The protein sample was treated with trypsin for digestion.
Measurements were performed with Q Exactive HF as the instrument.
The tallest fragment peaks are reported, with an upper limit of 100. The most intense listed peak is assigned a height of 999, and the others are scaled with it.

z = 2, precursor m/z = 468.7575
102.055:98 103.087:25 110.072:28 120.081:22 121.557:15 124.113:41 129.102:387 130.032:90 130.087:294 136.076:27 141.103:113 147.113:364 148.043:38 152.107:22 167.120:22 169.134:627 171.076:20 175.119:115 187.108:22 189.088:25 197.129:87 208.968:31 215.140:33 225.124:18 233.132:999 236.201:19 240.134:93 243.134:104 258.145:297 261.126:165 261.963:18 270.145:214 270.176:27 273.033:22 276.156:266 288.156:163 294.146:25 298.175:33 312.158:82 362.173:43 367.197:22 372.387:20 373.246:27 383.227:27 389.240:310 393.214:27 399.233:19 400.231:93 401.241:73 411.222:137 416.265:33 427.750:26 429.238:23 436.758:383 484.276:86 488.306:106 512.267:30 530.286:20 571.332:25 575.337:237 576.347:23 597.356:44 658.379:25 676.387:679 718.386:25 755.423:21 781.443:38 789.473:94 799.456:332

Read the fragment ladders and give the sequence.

A neutral mass of 935.500 Da follows from the precursor at m/z 468.7575 with charge 2+.

For the y series, read from the C-terminus and start from water plus a proton (19.018):
y1 147.113: +128.095 = K
y2 276.156: +129.043 = E
y3 389.240: +113.084 = L/I
y4 488.306: +99.066 = V
y5 575.337: +87.031 = S
y6 676.387: +101.050 = T
y7 789.473: +113.086 = L/I
Subtracting the last y ion from MH+: 147.03 = M(+15.99)

Beginning at a proton (1.007), read the b ions from the N-terminus:
b2 261.126: +260.119 = a gap that could be L/I + M(+15.99), or P + Y
b3 362.173: +101.047 = T

The peptide M(ox)ITSVLEK is the match, with a theoretical mass of 935.500 Da. The ladders do not distinguish L from I.

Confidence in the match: confident, 99%
Assignments:
233.13,a(2)
676.39,y(6)
129.10,y(1)-H2O
436.76,precursor-CH4SO 2+
147.11,y(1)
389.24,y(3)
258.15,y(2)-H2O
130.09,y(1)-NH3
276.16,y(2)
575.34,y(5)
270.15,int TSV-H2O
261.13,b(2)
288.16,int TSV
488.31,y(4)
243.13,int LE
102.06,Imm-E
789.47,y(7)
197.13,b(2)-CH4SO
484.28,b(5)-CH4SO
401.24,int ITSV
597.36,b(6)-CH4SO
362.17,b(3)
298.18,b(3)-CH4SO
215.14,int IT
658.38,y(6)-H2O
189.09,int TS
187.11,int SV
171.08,int TS-H2O
225.12,int LE-H2O